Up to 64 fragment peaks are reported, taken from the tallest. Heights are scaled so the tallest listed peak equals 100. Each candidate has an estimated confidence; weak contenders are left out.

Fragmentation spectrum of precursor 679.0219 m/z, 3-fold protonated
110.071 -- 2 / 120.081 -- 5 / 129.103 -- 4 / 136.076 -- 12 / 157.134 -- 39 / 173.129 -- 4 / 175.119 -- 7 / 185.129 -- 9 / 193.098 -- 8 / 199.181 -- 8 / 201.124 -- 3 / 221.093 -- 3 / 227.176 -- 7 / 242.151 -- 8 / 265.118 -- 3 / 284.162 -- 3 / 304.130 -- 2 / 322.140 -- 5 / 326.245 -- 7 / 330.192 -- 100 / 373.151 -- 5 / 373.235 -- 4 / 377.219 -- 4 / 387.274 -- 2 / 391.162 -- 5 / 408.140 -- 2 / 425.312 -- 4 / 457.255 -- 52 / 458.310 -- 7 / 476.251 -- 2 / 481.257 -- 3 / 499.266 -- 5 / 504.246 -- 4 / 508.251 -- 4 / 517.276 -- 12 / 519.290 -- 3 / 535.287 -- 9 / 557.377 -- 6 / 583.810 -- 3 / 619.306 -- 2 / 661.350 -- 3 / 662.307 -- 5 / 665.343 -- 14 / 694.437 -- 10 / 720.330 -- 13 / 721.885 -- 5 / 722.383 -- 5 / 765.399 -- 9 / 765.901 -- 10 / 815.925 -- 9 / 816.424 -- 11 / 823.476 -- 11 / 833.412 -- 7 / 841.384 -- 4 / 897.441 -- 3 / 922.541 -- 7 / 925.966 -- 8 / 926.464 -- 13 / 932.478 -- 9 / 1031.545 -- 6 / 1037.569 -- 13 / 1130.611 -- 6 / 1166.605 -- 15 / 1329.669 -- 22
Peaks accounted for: 175.119 y1 +R; 387.274 y3 +LV; 458.310 y4 +A; 557.377 y5 +V; 694.437 y6 +H; 823.476 y7 +E; 922.541 y8 +V; 1037.569 y9 +D; 519.290 y9^2+; 1166.605 y10 +E; 583.810 y10^2+; 1329.669 y11 +Y; 665.343 y11^2+; 721.885 y12^2+ +I; 765.399 y13^2+ +S; 815.925 y14^2+ +T; 897.441 y15^2+ +Y; 925.966 y16^2+ +G; 185.129 b2 +AI; 242.151 b3 +G; 157.134 a2; 304.130 int(GYT-H2O); 322.140 int(GYT); 408.140 int(YED); 110.071 imm. H; 136.076 imm. Y; 722.383 y12^2+ isotope; 765.901 y13^2+ isotope; 816.424 y14^2+ isotope; 926.464 y16^2+ isotope
Suggested sequence: AIGYTSIYEDVEHVALVR, 0.99
Mods: none; Share of listed intensity explained: 46%; Cleavages seen: 15 of 17; Protein match: Riboflavin biosynthesis protein RibBA (ribBA, P9WHF1); Residues: 226-243
Further peaks fit a co-eluting peptide: LIVVVLPDFGER, 2+, precursor 678.90. Ions: 227.176 b2; 326.245 b3; 425.312 b4; 508.251 y4; 720.330 y6; 833.412 y7; 932.478 y8; 1031.545 y9

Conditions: The sample originates from Mycobacterium tuberculosis H37Rv. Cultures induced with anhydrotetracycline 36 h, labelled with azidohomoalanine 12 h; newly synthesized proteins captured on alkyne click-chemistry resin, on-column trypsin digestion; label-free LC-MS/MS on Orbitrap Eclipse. Peptides were produced with trypsin as the protease. Data acquired on Orbitrap Eclipse.